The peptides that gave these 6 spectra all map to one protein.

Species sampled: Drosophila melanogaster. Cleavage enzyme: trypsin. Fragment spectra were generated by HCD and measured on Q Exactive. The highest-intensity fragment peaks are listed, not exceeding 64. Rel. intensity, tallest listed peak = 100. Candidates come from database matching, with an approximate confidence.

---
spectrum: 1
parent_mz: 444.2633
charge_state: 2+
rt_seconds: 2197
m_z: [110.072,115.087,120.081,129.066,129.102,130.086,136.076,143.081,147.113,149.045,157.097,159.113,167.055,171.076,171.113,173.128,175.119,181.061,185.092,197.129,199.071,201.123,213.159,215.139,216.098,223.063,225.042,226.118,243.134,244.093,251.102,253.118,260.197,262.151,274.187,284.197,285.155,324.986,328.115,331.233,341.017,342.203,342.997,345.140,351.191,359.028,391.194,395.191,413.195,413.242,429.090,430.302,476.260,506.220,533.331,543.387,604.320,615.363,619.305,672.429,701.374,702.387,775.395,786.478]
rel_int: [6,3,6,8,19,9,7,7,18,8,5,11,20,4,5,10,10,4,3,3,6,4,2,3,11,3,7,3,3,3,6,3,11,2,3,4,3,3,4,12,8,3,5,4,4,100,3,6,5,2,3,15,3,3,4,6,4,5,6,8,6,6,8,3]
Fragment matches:
y1-H2O	129.102
y1-NH3	130.086
y1	147.113
b2-NH3	199.071
b2	216.098
y2	260.197
int. IVA	284.197
b3-NH3	328.115
y3	331.233
int. EIV	342.203
b3	345.140
int. EIVA	413.242
y4	430.302
y5	543.387
y6	672.429
y7	786.478
Putative IDs:
- TNEIVALK - 0.99

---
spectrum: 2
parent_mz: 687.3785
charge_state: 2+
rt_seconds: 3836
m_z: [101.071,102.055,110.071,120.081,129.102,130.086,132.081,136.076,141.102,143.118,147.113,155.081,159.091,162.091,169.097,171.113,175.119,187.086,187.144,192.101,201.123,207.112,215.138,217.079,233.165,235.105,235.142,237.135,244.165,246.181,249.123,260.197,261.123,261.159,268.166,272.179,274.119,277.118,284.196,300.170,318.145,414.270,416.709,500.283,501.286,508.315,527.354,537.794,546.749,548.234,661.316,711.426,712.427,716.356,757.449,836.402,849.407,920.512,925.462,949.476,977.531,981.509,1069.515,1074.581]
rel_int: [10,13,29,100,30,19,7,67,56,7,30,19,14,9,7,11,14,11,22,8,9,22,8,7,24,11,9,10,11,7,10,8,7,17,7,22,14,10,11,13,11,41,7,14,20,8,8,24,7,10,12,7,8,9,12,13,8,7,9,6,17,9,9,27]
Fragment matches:
imm. E	102.055
y1-H2O	129.102
y1-NH3	130.086
imm. Y	136.076
y1	147.113
imm. W	159.091
y2	246.181
int. PAV	268.166
a2	272.179
b2	300.170
int. PGY	318.145
y4	414.270
y5	527.354
y10 2+	537.794
int. PGYTE	548.234
int. PGYTEL	661.316
y7	757.449
y8	920.512
y9	977.531
y10	1074.581
Putative IDs:
- IWPGYTELPAVK - 0.99

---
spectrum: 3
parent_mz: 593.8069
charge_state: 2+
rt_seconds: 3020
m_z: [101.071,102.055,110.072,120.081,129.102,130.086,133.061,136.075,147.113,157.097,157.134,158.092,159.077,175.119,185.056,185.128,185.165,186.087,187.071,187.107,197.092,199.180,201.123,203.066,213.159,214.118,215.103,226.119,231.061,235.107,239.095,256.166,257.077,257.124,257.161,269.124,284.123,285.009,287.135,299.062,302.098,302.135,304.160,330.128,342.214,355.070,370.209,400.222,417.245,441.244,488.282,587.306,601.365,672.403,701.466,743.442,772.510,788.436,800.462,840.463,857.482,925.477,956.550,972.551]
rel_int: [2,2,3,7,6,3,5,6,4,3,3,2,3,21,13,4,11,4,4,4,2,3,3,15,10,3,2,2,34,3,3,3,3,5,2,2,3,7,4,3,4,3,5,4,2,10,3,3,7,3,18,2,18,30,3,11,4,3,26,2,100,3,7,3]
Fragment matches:
imm. E	102.055
int. VG-CO	129.102
int. VG	157.097
int. AL-CO	157.134
y1-NH3	158.092
y1	175.119
int. AL	185.128
int. GGA	186.087
int. DV-CO	187.107
a2	203.066
int. VGG	214.118
int. DV	215.103
b2	231.061
int. AAL	256.166
int. GGAA	257.124
y2-NH3	287.135
a3	302.135
y2	304.160
b3	330.128
y3-NH3	400.222
y3	417.245
y4	488.282
y5	601.365
y6	672.403
y7	743.442
y8	800.462
y9-NH3	840.463
y9	857.482
y10	956.550
Putative IDs:
- DDVGGAALALER - 0.99

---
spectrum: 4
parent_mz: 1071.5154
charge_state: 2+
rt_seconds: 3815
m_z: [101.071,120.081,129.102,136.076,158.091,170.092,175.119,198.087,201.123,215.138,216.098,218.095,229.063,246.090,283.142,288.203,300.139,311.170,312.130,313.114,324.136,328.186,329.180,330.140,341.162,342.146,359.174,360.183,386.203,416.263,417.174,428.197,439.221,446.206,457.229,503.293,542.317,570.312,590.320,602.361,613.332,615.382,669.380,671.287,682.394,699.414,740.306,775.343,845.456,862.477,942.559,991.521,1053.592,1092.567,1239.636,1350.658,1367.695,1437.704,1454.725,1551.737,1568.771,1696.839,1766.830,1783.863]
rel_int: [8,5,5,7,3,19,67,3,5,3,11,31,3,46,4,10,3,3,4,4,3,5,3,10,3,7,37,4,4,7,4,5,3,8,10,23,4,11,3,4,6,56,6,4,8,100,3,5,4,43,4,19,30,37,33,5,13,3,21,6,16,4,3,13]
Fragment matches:
imm. Q	101.071
imm. F	120.081
imm. Y	136.076
y1-NH3	158.091
y1	175.119
int. SQ-H2O	198.087
int. LS	201.123
int. SQ	216.098
a2	218.095
b2-NH3	229.063
b2	246.090
y2	288.203
int. LSQ-H2O	311.170
int. SQN-H2O	312.130
int. LSQ	329.180
int. SQN	330.140
b3-H2O	341.162
b3-NH3	342.146
b3	359.174
y3	416.263
int. SQNS	417.174
b4-H2O	428.197
b4	446.206
y4	503.293
y5	602.361
b6-NH3	671.287
y6-NH3	682.394
y6	699.414
b7	775.343
y7-NH3	845.456
y7	862.477
y8	991.521
y9	1092.567
y10	1239.636
y11-NH3	1350.658
y11	1367.695
y12-NH3	1437.704
y12	1454.725
y13-NH3	1551.737
y13	1568.771
y14	1696.839
y15-NH3	1766.830
y15	1783.863
Putative IDs:
- NMLSQNSQFTEYPVSQLR - 0.99

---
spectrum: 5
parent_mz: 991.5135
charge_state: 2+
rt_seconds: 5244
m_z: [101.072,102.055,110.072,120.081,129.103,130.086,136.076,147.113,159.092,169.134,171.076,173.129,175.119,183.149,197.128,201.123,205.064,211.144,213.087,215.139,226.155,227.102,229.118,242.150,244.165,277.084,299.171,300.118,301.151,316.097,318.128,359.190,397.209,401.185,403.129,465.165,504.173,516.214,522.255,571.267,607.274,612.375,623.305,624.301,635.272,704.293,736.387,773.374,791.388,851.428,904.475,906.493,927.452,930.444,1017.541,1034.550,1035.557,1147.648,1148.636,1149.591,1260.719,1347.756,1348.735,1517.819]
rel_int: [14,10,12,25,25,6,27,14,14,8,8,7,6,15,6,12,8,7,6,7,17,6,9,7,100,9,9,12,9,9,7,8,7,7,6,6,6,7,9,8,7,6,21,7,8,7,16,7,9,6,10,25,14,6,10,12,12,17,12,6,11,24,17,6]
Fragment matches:
imm. Q	101.072
imm. E	102.055
y1-H2O	129.103
y1-NH3	130.086
imm. Y	136.076
y1	147.113
b2-H2O	171.076
int. LS-CO	173.129
int. LT-H2O	197.128
int. LS	201.123
int. M[Oxidation]G	205.064
int. DP	213.087
int. LT	215.139
y2-H2O	226.155
int. LQ	242.150
y2	244.165
int. EM[Oxidation]	277.084
int. LQG	299.171
b3-H2O	300.118
b3	318.128
y3	359.190
b4	465.165
b5-H2O	504.173
y4	522.255
b6-CH4SO	571.267
a6	607.274
y5	623.305
b6	635.272
b7-H2O	704.293
y6	736.387
y8	906.493
y9	1034.550
y9 isotope	1035.557
y11	1260.719
y12	1347.756
Putative IDs:
- TSEM[Oxidation]GLSLLQGLLTYDPK - 0.99

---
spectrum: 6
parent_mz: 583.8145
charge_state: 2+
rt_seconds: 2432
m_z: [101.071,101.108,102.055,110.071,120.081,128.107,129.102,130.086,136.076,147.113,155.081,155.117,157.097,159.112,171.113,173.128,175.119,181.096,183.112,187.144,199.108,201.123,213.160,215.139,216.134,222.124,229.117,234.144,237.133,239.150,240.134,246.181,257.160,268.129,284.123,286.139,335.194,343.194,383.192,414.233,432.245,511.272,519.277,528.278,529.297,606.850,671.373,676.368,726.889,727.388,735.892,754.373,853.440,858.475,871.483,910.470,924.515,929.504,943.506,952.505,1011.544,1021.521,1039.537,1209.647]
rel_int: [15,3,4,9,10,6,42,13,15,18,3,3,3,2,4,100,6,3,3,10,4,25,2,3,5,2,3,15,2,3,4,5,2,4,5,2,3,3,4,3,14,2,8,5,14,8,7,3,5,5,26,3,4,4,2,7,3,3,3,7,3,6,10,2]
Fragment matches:
imm. Q	101.071
a1	101.108
imm. E	102.055
imm. F	120.081
y1-H2O	129.102
y1-NH3	130.086
y1	147.113
b2-H2O	239.150
b2-NH3	240.134
y2	246.181
b2	257.160
y4-H2O	414.233
y4	432.245
y5	529.297
y6	676.368
y8	910.470
Putative IDs:
- KQSFFPGEVK - 0.99

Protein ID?
Serine/threonine-protein kinase PITSLRE (Pitslre, Q9VPC0).

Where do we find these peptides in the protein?
DDVGGAALALER (69-80), TNEIVALK (580-587), KQSFFPGEVK (654-663), IWPGYTELPAVK (784-795), NMLSQNSQFTEYPVSQLR (796-813), TSEMGLSLLQGLLTYDPK (820-837).

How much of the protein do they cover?
78 of the 952 residues, or 8%.